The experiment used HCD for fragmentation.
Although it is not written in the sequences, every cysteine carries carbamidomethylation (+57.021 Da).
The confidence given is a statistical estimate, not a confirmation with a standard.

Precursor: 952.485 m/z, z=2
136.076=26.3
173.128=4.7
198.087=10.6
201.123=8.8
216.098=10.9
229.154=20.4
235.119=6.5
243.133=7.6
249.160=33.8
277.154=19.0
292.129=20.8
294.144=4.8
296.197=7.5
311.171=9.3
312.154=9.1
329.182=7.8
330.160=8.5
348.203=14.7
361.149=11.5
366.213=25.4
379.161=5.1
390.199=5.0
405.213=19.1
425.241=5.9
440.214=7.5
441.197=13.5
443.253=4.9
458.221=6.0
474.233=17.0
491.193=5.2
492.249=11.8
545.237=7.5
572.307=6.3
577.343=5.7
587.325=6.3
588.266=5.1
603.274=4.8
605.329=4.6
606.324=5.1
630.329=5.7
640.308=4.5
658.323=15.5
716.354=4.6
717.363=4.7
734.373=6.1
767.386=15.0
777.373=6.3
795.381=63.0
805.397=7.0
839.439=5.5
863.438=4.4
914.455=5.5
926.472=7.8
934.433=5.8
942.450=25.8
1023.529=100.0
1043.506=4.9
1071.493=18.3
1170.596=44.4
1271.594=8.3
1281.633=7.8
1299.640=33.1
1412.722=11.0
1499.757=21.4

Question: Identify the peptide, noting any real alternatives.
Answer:
  LYQSLEFPSSCLLHPI, 99%

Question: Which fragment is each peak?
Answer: 229.154 [y2] | 366.213 [y3] | 839.439 [y7] | 926.472 [y8] | 1023.529 [y9] | 1170.596 [y10] | 1299.640 [y11] | 1412.722 [y12] | 1499.757 [y13] | 277.154 [b2] | 405.213 [b3] | 492.249 [b4] | 605.329 [b5] | 734.373 [b6] | 348.203 [y3-H2O] | 1281.633 [y11-H2O] | 474.233 [b4-H2O] | 716.354 [b6-H2O] | 249.160 [a2] | 173.128 [internal SL-CO] | 198.087 [internal QS-H2O] | 201.123 [internal SL] | 216.098 [internal QS] | 235.119 [internal HP] | 243.133 [internal LE] | 292.129 [internal YQ] | 311.171 [internal QSL-H2O] | 329.182 [internal QSL] | 361.149 [internal YQS-H2O] | 379.161 [internal YQS] | 390.199 [internal LEF] | 458.221 [internal QSLE] | 545.237 [internal PSSCL] | 658.323 [internal PSSCLL] | 136.076 [imm. Y]